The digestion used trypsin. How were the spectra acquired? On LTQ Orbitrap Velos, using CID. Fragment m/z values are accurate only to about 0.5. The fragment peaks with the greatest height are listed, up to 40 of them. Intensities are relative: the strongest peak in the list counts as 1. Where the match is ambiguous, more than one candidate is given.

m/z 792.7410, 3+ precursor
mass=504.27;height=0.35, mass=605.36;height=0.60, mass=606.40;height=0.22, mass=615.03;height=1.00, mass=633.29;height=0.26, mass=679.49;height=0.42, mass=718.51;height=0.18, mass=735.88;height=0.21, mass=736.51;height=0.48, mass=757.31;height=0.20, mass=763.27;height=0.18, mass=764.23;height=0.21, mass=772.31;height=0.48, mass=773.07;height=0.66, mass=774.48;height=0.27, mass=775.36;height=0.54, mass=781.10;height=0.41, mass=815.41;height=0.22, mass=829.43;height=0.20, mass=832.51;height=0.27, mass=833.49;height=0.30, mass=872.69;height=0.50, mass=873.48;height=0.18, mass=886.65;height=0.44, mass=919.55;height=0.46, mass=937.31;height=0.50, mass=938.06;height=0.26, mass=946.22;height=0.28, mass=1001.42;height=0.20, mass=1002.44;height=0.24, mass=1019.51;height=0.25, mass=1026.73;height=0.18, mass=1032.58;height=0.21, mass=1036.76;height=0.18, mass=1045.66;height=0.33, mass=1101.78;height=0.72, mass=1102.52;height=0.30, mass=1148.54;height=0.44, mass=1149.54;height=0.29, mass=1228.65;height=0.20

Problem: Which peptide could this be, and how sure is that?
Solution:
1) ENELFSIWEPVLSNLTSEIR - confident, 99%

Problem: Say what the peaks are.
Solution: 504.27 (y_4); 605.36 (y_5); 718.51 (y_6); 832.51 (y_7); 919.55 (y_8); 1032.58 (y_9); 1228.65 (y_11); 615.03 (y_11 2+); 679.49 (y_12 2+); 772.31 (y_13 2+); 872.69 (y_15 2+); 946.22 (y_16 2+); 633.29 (b_5); 833.49 (b_7); 1019.51 (b_8); 1148.54 (b_9); 773.07 (b_13 2+); 886.65 (b_15 2+); 937.31 (b_16 2+); 1101.78 (b_19 2+); 1001.42 (b_8-H2O); 815.41 (b_7-H2O or y_7-NH3); 1002.44 (b_8-NH3 or y_17 2+); 606.40 (y_5 13C); 1149.54 (b_9 13C)

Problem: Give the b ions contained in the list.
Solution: b5, b7, b8, b9, b13, b15, b16 and b19.